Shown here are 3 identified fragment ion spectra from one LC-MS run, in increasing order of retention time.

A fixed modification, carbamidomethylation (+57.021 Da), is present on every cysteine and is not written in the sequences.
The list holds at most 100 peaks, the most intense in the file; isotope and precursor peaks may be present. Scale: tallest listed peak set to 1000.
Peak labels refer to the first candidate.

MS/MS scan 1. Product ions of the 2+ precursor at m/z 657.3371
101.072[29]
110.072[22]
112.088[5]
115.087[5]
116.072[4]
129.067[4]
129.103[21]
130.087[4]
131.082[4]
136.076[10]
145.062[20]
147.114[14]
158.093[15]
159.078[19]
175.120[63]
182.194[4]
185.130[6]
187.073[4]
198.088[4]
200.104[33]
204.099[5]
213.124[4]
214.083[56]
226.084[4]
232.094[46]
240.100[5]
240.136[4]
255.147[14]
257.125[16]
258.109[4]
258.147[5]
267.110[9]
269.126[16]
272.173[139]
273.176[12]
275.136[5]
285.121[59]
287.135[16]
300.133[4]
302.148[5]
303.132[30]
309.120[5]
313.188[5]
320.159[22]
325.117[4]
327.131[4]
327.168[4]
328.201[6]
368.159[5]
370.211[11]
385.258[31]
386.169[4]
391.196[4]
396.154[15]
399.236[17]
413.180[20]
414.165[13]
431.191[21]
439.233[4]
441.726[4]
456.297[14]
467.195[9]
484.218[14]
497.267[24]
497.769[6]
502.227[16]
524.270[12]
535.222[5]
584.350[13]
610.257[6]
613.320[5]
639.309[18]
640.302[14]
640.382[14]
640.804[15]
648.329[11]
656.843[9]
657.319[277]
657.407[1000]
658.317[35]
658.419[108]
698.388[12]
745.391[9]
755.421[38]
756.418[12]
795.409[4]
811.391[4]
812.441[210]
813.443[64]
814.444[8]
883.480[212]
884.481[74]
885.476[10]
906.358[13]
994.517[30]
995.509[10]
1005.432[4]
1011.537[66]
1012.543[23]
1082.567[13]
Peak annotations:
101.07	immonium Q
112.09	immonium R-17
129.07	int(AG)
131.08	int(SA-28)
145.06	b2
158.09	y1-17
159.08	int(SA)
175.12	y1
185.13	int(AL)
200.10	int(AQ)
204.10	a3
214.08	b3-18
232.09	b3
255.15	y2-17
257.13	int(QAG)
269.13	int(SAQ-18)
272.17	y2
273.18	y2 M+1
275.14	a4
285.12	b4-18
287.14	int(SAQ)
300.13	int(GNQ)
303.13	b4
313.19	int(QAL)
385.26	y3
413.18	b5-18
414.17	b5-17
431.19	b5
456.30	y4
484.22	b6-18
502.23	b6
584.35	y5
648.33	p-18^2
755.42	y7
756.42	y7 M+1
795.41	y8-17
812.44	y8
813.44	y8 M+1
814.44	y8 M+2
883.48	y9
884.48	y9 M+1
885.48	y9 M+2
994.52	y10-17
1011.54	y10
1012.54	y10 M+1
1082.57	y11
Suggested sequence: SGSAQAGGNQALPR, 0.99
From protein: Mannosyl-oligosaccharide glucosidase (MOGS, Q13724); Measured neutral mass: 1312.660 Da

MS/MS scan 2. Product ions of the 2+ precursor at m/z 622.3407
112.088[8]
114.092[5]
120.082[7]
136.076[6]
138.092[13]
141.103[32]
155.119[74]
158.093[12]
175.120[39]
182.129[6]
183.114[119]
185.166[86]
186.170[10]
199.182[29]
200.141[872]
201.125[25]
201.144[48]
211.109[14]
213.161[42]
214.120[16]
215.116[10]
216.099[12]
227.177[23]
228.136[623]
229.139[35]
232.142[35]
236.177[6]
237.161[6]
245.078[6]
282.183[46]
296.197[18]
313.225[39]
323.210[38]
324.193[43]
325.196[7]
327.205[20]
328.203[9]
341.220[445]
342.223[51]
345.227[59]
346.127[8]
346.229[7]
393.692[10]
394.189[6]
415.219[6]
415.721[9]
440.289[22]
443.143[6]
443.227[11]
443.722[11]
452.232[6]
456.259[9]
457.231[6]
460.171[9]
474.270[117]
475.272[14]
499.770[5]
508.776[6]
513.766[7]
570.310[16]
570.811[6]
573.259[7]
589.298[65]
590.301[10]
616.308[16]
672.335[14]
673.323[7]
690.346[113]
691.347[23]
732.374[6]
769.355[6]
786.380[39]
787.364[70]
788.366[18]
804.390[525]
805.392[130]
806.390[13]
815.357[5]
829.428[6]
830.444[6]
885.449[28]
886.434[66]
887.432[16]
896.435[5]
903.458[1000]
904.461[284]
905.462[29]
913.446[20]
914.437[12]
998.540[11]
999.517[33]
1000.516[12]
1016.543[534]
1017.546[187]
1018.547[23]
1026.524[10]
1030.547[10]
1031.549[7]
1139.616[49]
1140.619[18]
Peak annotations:
112.09	immonium R-17
158.09	y1-17
175.12	y1
185.17	int(IV-28)
186.17	int(IV-28) M+1
199.18	int(LI-28)
200.14	a2
201.14	a2 M+1
211.11	b2-17
213.16	int(IV)
214.12	int(VN)
215.12	y2-17
216.10	int(NT)
227.18	int(LI)
228.14	b2
229.14	b2 M+1
232.14	y2
245.08	int(DE)
313.23	a3
323.21	b3-18
324.19	b3-17
325.20	b3-17 M+1
327.21	int(IVN)
328.20	y3-17
341.22	b3
342.22	b3 M+1
345.23	y3
346.13	int(TDE)
346.23	y3 M+1
393.69	y7-18^2
394.19	y7-17^2
440.29	b4
443.23	y8-18^2
443.72	y8-17^2
452.23	y8^2
456.26	y4-18
460.17	int(NTDE)
474.27	y4
475.27	y4 M+1
499.77	y9-18^2
508.78	y9^2
589.30	y5
590.30	y5 M+1
672.34	y6-18
673.32	y6-17
690.35	y6
691.35	y6 M+1
786.38	y7-18
787.36	y7-17
788.37	y7-17 M+1
804.39	y7
805.39	y7 M+1
806.39	y7 M+2
885.45	y8-18
886.43	y8-17
887.43	y8-17 M+1
903.46	y8
904.46	y8 M+1
905.46	y8 M+2
998.54	y9-18
999.52	y9-17
1000.52	y9-17 M+1
1016.54	y9
1017.55	y9 M+1
1018.55	y9 M+2
Suggested sequence: NLIVNTDELGR, 0.99
From protein: T-complex protein 1 subunit alpha (TCP1, P17987); Measured neutral mass: 1242.667 Da

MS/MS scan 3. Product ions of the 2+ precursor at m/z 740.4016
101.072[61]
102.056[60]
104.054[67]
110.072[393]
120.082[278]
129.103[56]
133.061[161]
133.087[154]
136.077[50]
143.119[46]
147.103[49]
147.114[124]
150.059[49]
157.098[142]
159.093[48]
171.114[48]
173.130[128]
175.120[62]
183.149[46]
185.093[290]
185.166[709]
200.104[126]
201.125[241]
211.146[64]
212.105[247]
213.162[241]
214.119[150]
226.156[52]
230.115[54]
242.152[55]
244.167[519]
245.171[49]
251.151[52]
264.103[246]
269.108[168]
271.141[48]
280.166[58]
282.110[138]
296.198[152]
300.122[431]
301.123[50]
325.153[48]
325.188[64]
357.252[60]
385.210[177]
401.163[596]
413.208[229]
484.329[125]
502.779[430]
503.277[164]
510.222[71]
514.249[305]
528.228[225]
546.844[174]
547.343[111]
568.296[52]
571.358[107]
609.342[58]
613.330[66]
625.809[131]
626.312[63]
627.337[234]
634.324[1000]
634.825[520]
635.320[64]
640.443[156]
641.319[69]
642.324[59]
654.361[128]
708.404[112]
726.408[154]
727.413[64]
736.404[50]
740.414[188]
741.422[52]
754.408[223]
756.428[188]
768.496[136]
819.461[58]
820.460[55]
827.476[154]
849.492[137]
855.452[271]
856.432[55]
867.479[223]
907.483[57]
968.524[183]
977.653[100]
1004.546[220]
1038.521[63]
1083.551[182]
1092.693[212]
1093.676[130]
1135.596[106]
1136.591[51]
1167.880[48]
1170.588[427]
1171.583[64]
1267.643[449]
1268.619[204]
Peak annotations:
104.05	immonium M
110.07	immonium H
133.06	y1
185.17	a2
213.16	b2
264.10	y2
282.11	int(PSD-18)
300.12	int(PSD)
301.12	int(PSD) M+1
401.16	y3
413.21	int(LPSD)
514.25	y4
625.81	y11-17^2
626.31	y11-17^2 M+1
627.34	y5
634.32	y11^2
634.83	y11^2 M+1
641.32	int(PSDLDL)
855.45	y7
968.52	y8
1083.55	y9
1170.59	y10
1171.58	y10 M+1
1267.64	y11
Suggested sequence: VLPSDLDLLLHMN, 0.99
From protein: Protein THEM6 (THEM6, Q8WUY1); Measured neutral mass: 1478.789 Da

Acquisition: Sample species: Homo sapiens. Fragmentation method: HCD.